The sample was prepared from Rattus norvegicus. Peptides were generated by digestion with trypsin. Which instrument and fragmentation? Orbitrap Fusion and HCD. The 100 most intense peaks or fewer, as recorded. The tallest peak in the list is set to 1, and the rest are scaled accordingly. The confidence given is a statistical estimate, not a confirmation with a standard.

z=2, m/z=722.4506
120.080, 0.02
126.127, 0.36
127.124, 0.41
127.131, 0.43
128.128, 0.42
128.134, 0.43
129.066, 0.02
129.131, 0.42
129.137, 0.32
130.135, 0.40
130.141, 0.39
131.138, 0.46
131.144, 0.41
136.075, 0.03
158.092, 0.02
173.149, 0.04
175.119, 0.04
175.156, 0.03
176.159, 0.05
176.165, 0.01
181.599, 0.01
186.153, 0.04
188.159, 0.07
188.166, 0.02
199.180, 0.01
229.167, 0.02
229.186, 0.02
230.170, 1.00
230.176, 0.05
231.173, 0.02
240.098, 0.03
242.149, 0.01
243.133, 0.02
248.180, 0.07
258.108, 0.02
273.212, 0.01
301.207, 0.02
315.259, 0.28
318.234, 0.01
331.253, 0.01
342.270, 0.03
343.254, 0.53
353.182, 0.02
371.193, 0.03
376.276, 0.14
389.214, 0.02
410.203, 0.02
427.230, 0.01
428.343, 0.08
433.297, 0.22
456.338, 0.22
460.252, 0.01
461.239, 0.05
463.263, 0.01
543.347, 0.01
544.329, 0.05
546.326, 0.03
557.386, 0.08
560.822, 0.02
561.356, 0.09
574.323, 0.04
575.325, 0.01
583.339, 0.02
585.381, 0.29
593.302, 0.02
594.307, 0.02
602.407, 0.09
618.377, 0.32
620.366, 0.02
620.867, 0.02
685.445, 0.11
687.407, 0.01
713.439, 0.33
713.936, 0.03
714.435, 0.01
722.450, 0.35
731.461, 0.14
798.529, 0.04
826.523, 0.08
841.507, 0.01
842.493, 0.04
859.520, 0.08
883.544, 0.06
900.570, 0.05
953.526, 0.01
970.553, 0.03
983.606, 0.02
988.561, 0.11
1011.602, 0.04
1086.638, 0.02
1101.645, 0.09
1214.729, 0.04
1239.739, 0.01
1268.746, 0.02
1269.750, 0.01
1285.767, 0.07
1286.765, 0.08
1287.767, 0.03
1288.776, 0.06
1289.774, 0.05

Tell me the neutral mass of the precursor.
1442.887 Da; that is (m/z − 1.00728) times 2.

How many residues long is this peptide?
It contains 9 residues.

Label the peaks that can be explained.
  376.28 y1
  433.30 y2
  561.36 y3
  618.38 y4
  731.46 y5
  859.52 y6
  988.56 y7
  1101.65 y8
  343.25 b1
  456.34 b2
  585.38 b3
  713.44 b4
  826.52 b5
  883.54 b6
  1011.60 b7
  543.35 y3-H2O
  544.33 y3-NH3
  842.49 y6-NH3
  970.55 y7-H2O
  315.26 a1
  428.34 a2
  557.39 a3
  685.45 a4
  798.53 a5
  983.61 a7
  722.45 p^2+
  240.10 int EQ-H2O
  242.15 int QL
  243.13 int IE
  258.11 int EQ
  353.18 int IEQ-H2O
  371.19 int IEQ
  427.23 int QLGQ
  230.17 cleaved tag
  126.13 reporter
  127.12 reporter
  127.13 reporter
  128.13 reporter
  128.13 reporter
  129.13 reporter
  129.14 reporter
  130.14 reporter
  130.14 reporter
  131.14 reporter
  131.14 reporter
  231.17 cleaved tag M+1

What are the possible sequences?
(+229.16)-LIEQLGQGK(+229.16)
Confidence: 99%